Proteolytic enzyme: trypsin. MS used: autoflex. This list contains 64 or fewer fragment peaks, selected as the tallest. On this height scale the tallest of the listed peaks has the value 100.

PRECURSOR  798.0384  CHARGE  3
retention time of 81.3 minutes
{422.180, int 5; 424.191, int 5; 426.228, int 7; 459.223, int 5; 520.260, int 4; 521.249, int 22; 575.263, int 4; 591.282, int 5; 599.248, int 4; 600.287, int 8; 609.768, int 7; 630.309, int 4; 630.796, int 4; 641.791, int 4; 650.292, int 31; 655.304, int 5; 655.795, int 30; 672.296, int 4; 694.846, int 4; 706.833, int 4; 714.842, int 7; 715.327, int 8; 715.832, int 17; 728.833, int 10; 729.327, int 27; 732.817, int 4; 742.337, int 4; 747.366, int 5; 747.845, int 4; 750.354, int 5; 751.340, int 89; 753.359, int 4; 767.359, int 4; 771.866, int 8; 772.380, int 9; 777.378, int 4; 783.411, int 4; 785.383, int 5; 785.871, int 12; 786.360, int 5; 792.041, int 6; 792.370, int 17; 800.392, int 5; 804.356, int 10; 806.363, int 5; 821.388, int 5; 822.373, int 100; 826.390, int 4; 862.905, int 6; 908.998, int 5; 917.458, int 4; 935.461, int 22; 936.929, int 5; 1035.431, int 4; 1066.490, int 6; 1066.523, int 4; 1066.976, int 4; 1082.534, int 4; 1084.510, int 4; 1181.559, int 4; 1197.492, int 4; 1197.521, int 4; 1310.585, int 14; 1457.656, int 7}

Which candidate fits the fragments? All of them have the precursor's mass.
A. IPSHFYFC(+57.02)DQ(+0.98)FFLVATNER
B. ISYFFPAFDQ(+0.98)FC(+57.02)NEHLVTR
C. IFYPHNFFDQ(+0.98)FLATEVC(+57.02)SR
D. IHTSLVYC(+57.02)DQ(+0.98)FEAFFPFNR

Answer: C, IFYPHNFFDQ(+0.98)FLATEVC(+57.02)SR. Per candidate, the matched b and y ions number 0 for A, 0 for B, 18 for C and 2 for D.

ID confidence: highly likely
Peak identities:
- 422.180: y3 +C(+57.02)SR
- 521.249: y4 +V
- 650.292: y5 +E
- 751.340: y6 +T
- 822.373: y7 +A
- 935.461: y8 +L
- 1082.534: y9 +F
- 1066.490: y17²⁺
- 772.380: b6
- 1066.523: b8 +FF
- 1181.559: b9 +D
- 591.282: b9²⁺
- 1310.585: b10 +Q(+0.98)
- 655.795: b10²⁺
- 1457.656: b11 +F
- 729.327: b11²⁺
- 785.871: b12²⁺ +L
- 821.388: b13²⁺ +A
- 804.356: y7-H2O
- 917.458: y8-H2O
- 459.223: y8-H2O²⁺
- 728.833: y12-NH3²⁺
- 862.905: b14-H2O²⁺
- 792.041: parent-H2O³⁺
- 792.370: parent-NH3³⁺